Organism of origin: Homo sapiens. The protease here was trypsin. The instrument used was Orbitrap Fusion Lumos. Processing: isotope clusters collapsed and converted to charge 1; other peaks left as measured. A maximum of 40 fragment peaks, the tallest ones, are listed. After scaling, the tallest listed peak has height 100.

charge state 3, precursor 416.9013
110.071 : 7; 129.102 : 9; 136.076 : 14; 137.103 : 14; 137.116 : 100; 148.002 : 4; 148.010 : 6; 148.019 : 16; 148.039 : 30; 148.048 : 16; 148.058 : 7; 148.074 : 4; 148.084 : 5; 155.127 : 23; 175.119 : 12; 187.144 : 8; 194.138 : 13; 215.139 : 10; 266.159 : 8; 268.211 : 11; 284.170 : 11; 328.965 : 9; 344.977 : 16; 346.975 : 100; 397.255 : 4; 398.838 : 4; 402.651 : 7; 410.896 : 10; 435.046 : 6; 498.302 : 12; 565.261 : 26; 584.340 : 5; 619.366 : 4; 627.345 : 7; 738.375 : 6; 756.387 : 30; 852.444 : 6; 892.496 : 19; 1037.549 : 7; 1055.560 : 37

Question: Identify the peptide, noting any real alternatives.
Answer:
- GK[+8.0142]YK[+8.0142]EETIEK[+8.0142] (very strong)

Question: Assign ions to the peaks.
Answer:
- imm(Y), 136.08
- y1-H2O, 137.12
- y1, 155.13
- b2, 194.14
- y2-H2O, 266.16
- y2, 284.17
- y3, 397.26
- precursor-H2O^3, 410.90
- y4, 498.30
- y5, 627.35
- y6-H2O, 738.38
- y6, 756.39
- b7, 852.44
- y7, 892.50
- y8-H2O, 1037.55
- y8, 1055.56

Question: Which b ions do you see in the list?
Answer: b2 and b7.